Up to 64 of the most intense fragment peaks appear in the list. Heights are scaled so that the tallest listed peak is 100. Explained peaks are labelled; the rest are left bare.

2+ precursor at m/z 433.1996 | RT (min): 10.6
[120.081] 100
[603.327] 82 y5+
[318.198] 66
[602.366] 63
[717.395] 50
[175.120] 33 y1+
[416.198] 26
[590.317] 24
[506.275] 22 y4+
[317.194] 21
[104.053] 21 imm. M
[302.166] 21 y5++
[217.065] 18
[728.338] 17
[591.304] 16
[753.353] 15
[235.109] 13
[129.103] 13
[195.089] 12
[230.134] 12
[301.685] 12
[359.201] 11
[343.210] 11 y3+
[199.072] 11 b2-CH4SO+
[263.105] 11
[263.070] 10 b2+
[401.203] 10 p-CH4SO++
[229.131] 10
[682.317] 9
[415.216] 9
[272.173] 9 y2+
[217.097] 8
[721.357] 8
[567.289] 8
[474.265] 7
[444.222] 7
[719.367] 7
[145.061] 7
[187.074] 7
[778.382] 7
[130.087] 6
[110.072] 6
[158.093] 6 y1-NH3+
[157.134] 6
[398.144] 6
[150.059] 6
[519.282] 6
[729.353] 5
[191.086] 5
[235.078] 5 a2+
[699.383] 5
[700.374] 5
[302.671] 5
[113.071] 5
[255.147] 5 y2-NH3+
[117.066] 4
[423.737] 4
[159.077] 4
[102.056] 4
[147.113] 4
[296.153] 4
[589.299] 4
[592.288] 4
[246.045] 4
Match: M(+15.99)DPYAPR
Estimated confidence: confident
Mods: oxidation on M1
Molecular formula: C37H56N10O12S
Matched intensity: 26%
Backbone bonds with an ion: 5 of 6
Protein: Fumarate hydratase subunit beta (SAMN02745219_00423, A0A1M6BK65)
Residues whose order the peaks leave open: M1-D2

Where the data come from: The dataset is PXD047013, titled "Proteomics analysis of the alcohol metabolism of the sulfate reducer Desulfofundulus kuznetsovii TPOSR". Taxon: Desulfofundulus sp. TPOSR. Recorded for this sample: strain: TPOSR (DSM 110707); genome: GCF_011393055.1; material: cells; treatment: methanol (20 mM) as electron donor; time: mid-exponential phase. Protease used: trypsin. How were the spectra acquired? On Orbitrap Exploris 480, using HCD.